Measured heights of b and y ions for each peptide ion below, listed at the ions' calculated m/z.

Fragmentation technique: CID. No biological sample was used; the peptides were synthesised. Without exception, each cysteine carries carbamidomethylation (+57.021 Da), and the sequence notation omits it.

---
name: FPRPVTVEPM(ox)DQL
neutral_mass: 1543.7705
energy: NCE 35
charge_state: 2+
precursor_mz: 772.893
mz_values: [245.128, 260.160, 375.187, 401.230, 522.223, 585.802, 597.351, 619.276, 643.316, 650.832, 698.398, 699.358, 707.345, 748.318, 797.467, 847.387, 926.509, 948.434, 1023.562, 1144.555, 1170.598, 1285.625]
intensity_values: [1, 1, 1, 4, 1, 2, 9, 67, 8, 2, 12, 5, 27, 9, 25, 1, 100, 4, 1, 6, 7, 10]
annotation: ["b2", "y2", "y3", "b3", "y4", "b10^2+", "b5", "y5", "b11^2+", "y11^2+", "b6", "y12^2+", "b12^2+", "y6", "b7", "y7", "b8", "y8", "b9", "y10", "b10", "b11"]

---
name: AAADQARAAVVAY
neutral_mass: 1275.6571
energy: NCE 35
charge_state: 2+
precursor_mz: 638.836
mz_values: [253.118, 352.187, 413.712, 451.255, 463.246, 512.780, 522.292, 528.241, 548.299, 567.799, 593.329, 603.317, 684.342, 749.430, 755.379, 826.417, 925.485, 1024.553, 1095.591]
intensity_values: [10, 10, 3, 4, 24, 61, 2, 2, 100, 2, 2, 4, 3, 2, 2, 11, 37, 28, 2]
annotation: ["y2", "y3", "b9^2+", "y4", "b10^2+", "b11^2+", "y5", "b6", "b12^2+", "y11^2+", "y6", "y12^2+", "b7", "y7", "b8", "b9", "b10", "b11", "b12"]

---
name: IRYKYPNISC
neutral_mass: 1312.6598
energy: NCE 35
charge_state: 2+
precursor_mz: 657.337
mz_values: [266.081, 270.192, 379.165, 411.237, 433.256, 441.213, 468.259, 493.208, 524.801, 561.351, 568.317, 590.260, 600.795, 724.414, 753.324, 821.467, 881.419, 935.510, 1044.482, 1048.594, 1135.626]
intensity_values: [24, 12, 8, 6, 9, 2, 11, 2, 58, 52, 57, 100, 3, 76, 39, 6, 5, 15, 6, 35, 2]
annotation: ["y2", "b2", "y3", "b6^2+", "b3", "y7^2+", "b7^2+", "y4", "b8^2+", "b4", "b9^2+", "y5", "y9^2+", "b5", "y6", "b6", "y7", "b7", "y8", "b8", "b9"]

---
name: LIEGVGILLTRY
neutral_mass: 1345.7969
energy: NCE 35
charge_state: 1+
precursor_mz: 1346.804
mz_values: [439.230, 552.314, 569.329, 665.398, 682.413, 778.482, 795.497, 835.504, 908.582, 934.572, 991.594, 1009.629, 1120.636, 1165.730, 1233.720]
intensity_values: [2, 3, 4, 2, 7, 1, 4, 5, 2, 2, 100, 1, 4, 20, 2]
annotation: ["y3", "y4", "b6", "y5", "b7", "y6", "b8", "y7", "b9", "y8", "y9", "b10", "y10", "b11", "y11"]

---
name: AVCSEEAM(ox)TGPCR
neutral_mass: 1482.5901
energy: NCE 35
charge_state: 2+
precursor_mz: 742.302
mz_values: [331.143, 369.157, 418.175, 432.202, 489.224, 547.218, 577.234, 590.271, 657.250, 676.261, 706.784, 737.307, 808.344, 894.333, 937.387, 995.381, 1052.402, 1066.429, 1153.461, 1309.486, 1313.492]
intensity_values: [15, 12, 5, 96, 93, 9, 10, 67, 100, 22, 15, 6, 36, 53, 20, 36, 38, 13, 33, 6, 7]
annotation: ["b3", "y6^2+", "b4", "y3", "y4", "b5", "y10^2+", "y5", "y11^2+", "b6", "y12^2+", "y6", "y7", "b8", "y8", "b9", "b10", "y9", "y10", "b12", "y11"]

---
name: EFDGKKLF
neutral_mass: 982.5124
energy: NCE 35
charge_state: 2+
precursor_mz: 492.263
mz_values: [166.086, 277.118, 279.170, 296.694, 354.208, 392.145, 407.265, 409.724, 427.742, 535.360, 592.382, 705.357, 707.409, 818.441]
intensity_values: [10, 4, 4, 12, 5, 100, 8, 10, 19, 1, 58, 3, 13, 9]
annotation: ["y1", "b2", "y2", "y5^2+", "y6^2+", "b3", "y3", "b7^2+", "y7^2+", "y4", "y5", "b6", "y6", "b7"]

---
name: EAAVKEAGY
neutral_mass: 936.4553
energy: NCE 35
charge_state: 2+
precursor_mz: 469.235
mz_values: [182.081, 201.087, 239.103, 272.124, 284.142, 310.140, 369.195, 371.193, 378.698, 404.714, 439.182, 499.287, 567.277, 628.330, 666.346, 699.367, 737.383, 756.389]
intensity_values: [42, 4, 19, 2, 1, 12, 20, 2, 31, 4, 7, 5, 100, 6, 7, 3, 10, 24]
annotation: ["y1", "b2", "y2", "b3", "y5^2+", "y3", "y7^2+", "b4", "b8^2+", "y8^2+", "y4", "b5", "y5", "b6", "y6", "b7", "y7", "b8"]

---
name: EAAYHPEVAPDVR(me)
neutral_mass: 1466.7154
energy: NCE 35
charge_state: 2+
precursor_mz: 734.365
mz_values: [272.124, 288.203, 435.187, 448.745, 449.209, 500.283, 517.275, 571.320, 572.246, 598.807, 634.325, 669.299, 670.388, 798.342, 799.431, 896.484, 897.410, 968.447, 1033.542, 1180.527, 1279.595]
intensity_values: [2, 86, 1, 3, 2, 4, 15, 9, 50, 5, 6, 6, 12, 2, 3, 96, 49, 6, 7, 100, 2]
annotation: ["b3", "y2", "b4", "y8^2+", "b8^2+", "y4", "y9^2+", "y5", "b5", "y10^2+", "y11^2+", "b6", "y6", "b7", "y7", "y8", "b8", "b9", "y9", "b11", "b12"]